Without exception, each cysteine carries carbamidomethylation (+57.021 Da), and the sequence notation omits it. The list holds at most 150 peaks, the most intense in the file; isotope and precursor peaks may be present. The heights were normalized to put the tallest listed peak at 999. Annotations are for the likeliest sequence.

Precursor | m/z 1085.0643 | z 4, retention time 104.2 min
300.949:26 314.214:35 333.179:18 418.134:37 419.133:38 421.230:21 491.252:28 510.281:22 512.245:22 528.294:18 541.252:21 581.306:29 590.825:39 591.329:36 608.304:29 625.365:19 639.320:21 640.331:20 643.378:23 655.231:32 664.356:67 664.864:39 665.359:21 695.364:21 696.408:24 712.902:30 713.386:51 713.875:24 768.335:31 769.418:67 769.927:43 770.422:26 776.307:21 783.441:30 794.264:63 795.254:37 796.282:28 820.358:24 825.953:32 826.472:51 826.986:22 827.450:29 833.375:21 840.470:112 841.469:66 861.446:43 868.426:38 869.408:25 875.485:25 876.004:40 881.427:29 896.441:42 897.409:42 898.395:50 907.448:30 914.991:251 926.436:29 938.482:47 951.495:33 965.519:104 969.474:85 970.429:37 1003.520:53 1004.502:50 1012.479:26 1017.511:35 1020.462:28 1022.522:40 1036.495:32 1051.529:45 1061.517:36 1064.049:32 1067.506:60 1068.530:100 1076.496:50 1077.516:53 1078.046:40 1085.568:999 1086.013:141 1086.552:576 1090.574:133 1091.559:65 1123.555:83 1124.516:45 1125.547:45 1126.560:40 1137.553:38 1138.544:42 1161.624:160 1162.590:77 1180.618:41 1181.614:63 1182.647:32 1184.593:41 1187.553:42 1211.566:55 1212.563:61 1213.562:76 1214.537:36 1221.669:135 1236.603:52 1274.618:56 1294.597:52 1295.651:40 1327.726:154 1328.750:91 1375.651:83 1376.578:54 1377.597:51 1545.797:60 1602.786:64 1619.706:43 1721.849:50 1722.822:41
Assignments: 696.408 y6 | 783.441 y7 | 840.470 y8 | 1003.520 y9 | 1090.574 y10 | 1161.624 y11 | 581.306 y11(2+) | 1294.597 y24(2+) | 590.825 b10(2+) | 1327.726 b11 | 664.356 b11(2+) | 712.902 b12(2+) | 769.418 b13(2+) | 1012.479 y19-NH3(2+) | 591.329 b10(2+)+i | 769.927 b13(2+)+i | 770.422 b13(2+)+2i | 841.469 y8+i
Proposed peptides: {"LLHYRPSAELFPIIVSQDCGHEETAQAIASYGSAVTHIR": "90%"}
Modified residues: only the fixed ones
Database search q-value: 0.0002
Source protein: Alpha-1,3-mannosyl-glycoprotein 2-beta-N-acetylglucosaminyltransferase (MGAT1, P26572)
Protein positions: 125-163
Precursor neutral mass: 4336.228 Da

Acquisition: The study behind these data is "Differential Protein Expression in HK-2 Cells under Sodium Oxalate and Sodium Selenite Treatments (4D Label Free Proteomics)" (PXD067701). The sample was taken from Homo sapiens. Sample conditions: strain: HK-2; material: cells. Peptides were generated by digestion with trypsin. The peptide ions were fragmented by HCD; the mass spectrometer was Q Exactive.